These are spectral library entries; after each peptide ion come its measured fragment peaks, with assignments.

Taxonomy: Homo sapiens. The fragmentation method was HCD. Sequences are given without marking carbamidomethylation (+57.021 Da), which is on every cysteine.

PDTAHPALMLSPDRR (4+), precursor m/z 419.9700
110.071 65 immonium H
120.081 6
129.102 12
130.086 3
136.076 16
141.102 22 internal PA-CO
147.113 9
149.023 7
157.097 3
157.134 3 internal AL-CO
162.102 10
166.113 18 y2^2
169.097 21 internal PA
169.133 6
175.119 38 y1
181.108 5 internal AH-CO
183.149 3
185.091 13 a2
185.128 3 internal AL
189.087 6 internal DT-CO
190.097 7
199.180 11
201.123 14 internal LS
209.103 8 internal AH
213.087 11 b2
217.082 5 internal DT
217.137 9 internal LM-CO
227.175 3
228.134 6
245.132 6 internal LM
247.622 11
261.619 7 b5^2
270.108 5
272.171 9
282.180 17 internal PAL
296.124 3 b3-H2O
306.165 3
310.149 6 b6^2
313.209 6 y2-H2O
314.135 9 b3
314.195 6 y2-NH3
315.670 3 y5^2
316.174 4
327.719 10
328.700 3
331.219 31 y2
331.668 6
345.664 7 b7^2
367.161 3 b4-H2O
372.209 6 y6^2
385.172 9 b4
385.223 3
385.713 6
385.881 21 y10^3
397.184 8
402.207 6 b8^2
413.222 3 internal PALM
425.176 9 internal DTAH
425.565 7
431.570 3 y11^3
431.901 7
437.730 18 y7^2
444.293 7
449.208 3
485.265 3 y8-H2O^2
489.266 3
494.282 39
494.774 28
497.280 5
514.750 7
521.605 3
522.227 19 b5
525.287 5 y4-H2O
526.280 9 y4-NH3
527.267 19 y14^3
529.791 44 y9^2
540.289 3
543.298 6 y4
548.283 3
569.310 6 y10-H2O^2
573.813 10
578.318 100 y10^2
611.322 19
613.308 14 y5-NH3
614.302 3
621.367 6
630.326 3 y5
646.852 10 y11^2
654.429 15
656.399 3
678.359 6
682.870 3
706.346 3
709.385 5
725.410 6 y6-H2O
726.391 7 y6-NH3
739.400 3
741.460 3
825.410 3
857.431 5 y7-NH3
Posterior probability: 99%